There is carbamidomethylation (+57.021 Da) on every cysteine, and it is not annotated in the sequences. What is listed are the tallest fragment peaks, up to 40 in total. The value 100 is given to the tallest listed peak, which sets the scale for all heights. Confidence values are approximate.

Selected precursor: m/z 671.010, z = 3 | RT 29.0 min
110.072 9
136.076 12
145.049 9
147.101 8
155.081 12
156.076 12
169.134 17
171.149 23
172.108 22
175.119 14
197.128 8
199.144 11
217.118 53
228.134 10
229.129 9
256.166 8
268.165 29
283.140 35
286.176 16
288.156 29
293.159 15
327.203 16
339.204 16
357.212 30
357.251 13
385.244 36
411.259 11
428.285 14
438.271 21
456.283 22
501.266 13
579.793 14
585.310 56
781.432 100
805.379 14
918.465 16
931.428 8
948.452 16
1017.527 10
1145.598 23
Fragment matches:
781.432 y7
585.310 y5
283.140 int. PGQ
268.165 int. ATI-H2O
286.176 int. ATI
948.452 b10
293.159 y5++
175.119 y1
228.134 int. IGG
110.072 immonium H
931.428 b10-NH3
Leading candidate: QEHGPATIGGPGQPVPQGQR, probability 0.60
Precursor neutral mass: 2010.008 Da

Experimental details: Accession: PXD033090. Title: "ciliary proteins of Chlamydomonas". Derived from Chlamydomonas reinhardtii. Conditions of this sample: strain: 21gr (CC-1690, mt+); genotype: wild type; material: cilia. The proteins underwent trypsin digestion. Peptides were fragmented with HCD and the spectra were recorded on Q Exactive HF.